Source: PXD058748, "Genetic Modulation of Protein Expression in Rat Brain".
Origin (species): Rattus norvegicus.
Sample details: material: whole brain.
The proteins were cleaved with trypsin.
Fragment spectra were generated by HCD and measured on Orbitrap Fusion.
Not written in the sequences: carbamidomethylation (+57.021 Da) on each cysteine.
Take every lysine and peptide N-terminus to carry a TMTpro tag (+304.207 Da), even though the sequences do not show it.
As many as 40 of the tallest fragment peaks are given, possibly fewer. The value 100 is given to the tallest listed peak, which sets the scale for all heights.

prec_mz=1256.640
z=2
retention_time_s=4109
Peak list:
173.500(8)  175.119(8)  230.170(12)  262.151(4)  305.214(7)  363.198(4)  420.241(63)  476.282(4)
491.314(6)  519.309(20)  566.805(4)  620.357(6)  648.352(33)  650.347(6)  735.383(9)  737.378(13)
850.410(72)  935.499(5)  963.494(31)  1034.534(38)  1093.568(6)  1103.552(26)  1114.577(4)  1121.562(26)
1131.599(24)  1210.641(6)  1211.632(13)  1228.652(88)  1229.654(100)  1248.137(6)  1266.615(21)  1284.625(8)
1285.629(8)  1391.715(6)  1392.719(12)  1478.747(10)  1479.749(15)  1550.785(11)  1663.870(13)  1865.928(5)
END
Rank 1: DVESDLASYPPPTVSSSLTSR
How sure: confident, 99%
Alternative assignments: n/a
PTMs: only the fixed ones | Theoretical neutral mass: 2511.2665 Da | Explained intensity: 88% | Bonds covered: 16 of 20 | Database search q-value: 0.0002 | From protein: Protein bassoon (Bsn, O88778) | Measured neutral mass: 2511.265 Da | Order not shown by the fragments: P11-V14
Peak assignments: 175.119 = y1, 262.151 = y2, 363.198 = y3, 476.282 = y4, 650.347 = y6, 737.378 = y7, 1131.599 = y11, 1228.652 = y12, 1391.715 = y13, 420.241 = b1, 519.309 = b2, 648.352 = b3, 735.383 = b4, 850.410 = b5, 963.494 = b6, 1034.534 = b7, 1121.562 = b8, 1284.625 = b9, 1114.577 = y11-NH3, 1210.641 = y12-H2O, 1211.632 = y12-NH3, 1103.552 = b8-H2O, 1266.615 = b9-H2O, 491.314 = a2, 620.357 = a3, 935.499 = a6, 1093.568 = a8, 1248.137 = prec-NH3²⁺, 305.214 = cleaved tag, 1229.654 = y12 isotope, 1285.629 = b9 isotope